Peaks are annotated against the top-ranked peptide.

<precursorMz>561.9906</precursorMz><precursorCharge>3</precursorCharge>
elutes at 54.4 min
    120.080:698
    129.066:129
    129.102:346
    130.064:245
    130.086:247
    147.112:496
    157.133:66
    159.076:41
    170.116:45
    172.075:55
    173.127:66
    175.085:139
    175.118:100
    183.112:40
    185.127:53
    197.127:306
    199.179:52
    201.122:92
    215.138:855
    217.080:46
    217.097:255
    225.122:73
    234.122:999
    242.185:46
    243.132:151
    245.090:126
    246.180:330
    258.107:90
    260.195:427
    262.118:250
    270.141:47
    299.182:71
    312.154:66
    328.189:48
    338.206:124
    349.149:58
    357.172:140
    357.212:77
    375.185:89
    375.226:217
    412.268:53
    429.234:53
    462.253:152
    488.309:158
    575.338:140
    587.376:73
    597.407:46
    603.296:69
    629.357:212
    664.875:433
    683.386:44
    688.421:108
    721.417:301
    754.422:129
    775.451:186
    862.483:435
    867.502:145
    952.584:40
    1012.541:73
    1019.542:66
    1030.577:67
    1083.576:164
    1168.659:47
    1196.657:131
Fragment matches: {"147.112": "y1 +K", "246.180": "y2 +V", "375.226": "y3 +E", "462.253": "y4 +S", "575.338": "y5 +I", "688.421": "y6 +I", "1030.577": "y10", "629.357": "y12^2 +AR", "664.875": "y13^2 +A", "721.417": "y14^2 +L", "243.132": "b2 +EI", "129.102": "y1-H2O", "130.086": "y1-NH3", "357.212": "y3-H2O", "1168.659": "y11-H2O", "225.122": "b2-H2O", "338.206": "b3-H2O", "215.138": "a2", "299.182": "internal-AAR", "429.234": "internal-ISEV"}
Possible sequences:
1. EILAARPGSTIISEVK (confidence 0.98)
Modifications: none
Chemical formula: C74H130N20O24
Monoisotopic mass: 1682.9567 Da
Precursor mass error: -4.0 ppm
Matched intensity: 40%
Bond coverage: 10 of 15
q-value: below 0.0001
Organism: Nitrospira moscoviensis

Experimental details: The sample originates from Nitrospira moscoviensis. The sample: run type: fraction series; strain: M-1; genome: NZ_CP011801.1; material: cells; medium: NOB mineral salts medium with nitrite; setting: membrane bioreactor, steady state; extract: soluble protein fraction, high pH reversed-phase fractionated; fraction: high pH fraction 8. Proteolytic enzyme: trypsin. Instrument = Q Exactive.